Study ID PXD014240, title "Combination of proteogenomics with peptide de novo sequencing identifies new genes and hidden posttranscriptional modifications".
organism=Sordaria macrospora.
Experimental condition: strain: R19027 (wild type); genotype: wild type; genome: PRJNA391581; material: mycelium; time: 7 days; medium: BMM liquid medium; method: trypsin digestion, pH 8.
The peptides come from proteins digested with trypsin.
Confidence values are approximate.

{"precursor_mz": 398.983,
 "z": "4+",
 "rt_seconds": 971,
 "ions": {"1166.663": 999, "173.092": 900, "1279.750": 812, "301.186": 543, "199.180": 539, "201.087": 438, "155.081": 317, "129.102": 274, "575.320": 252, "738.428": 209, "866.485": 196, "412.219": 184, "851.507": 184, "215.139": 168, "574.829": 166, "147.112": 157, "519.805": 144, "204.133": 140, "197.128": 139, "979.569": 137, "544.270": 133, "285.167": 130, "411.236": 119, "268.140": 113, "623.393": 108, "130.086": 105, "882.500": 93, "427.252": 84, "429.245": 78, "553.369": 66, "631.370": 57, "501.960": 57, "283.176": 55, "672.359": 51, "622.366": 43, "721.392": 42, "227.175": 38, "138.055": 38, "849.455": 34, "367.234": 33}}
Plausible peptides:
#1 AELIQRPLKDQPGK [firm, 99%]
Mods: none; Monoisotopic mass: 1591.9046 Da; Share of listed intensity explained: 81%; Cleavages seen: 11 of 13; Protein match: Beta-mannosidase B (SMACR_01576, A0A8S8ZWR7); Order not fixed by the main ion series: A1-E2, P7-L8
Peak assignments: y10 1166.663 | a2 173.092 | y11 1279.750 | y3 301.186 | internal LI-CO 199.180 | b2 201.087 | internal PG 155.081 | y1-H2O 129.102 | y10-NH3++ 575.320 | y4-NH3 412.219 | y10-H2O++ 574.829 | y1 147.112 | y9++ 519.805 | y2 204.133 | y5 544.270 | internal QR 285.167 | y4-H2O 411.236 | y1-NH3 130.086 | y8 882.500 | b4 427.252 | y4 429.245 | y11-H2O++ 631.370 | y3-H2O 283.176 | y6 672.359 | internal LI 227.175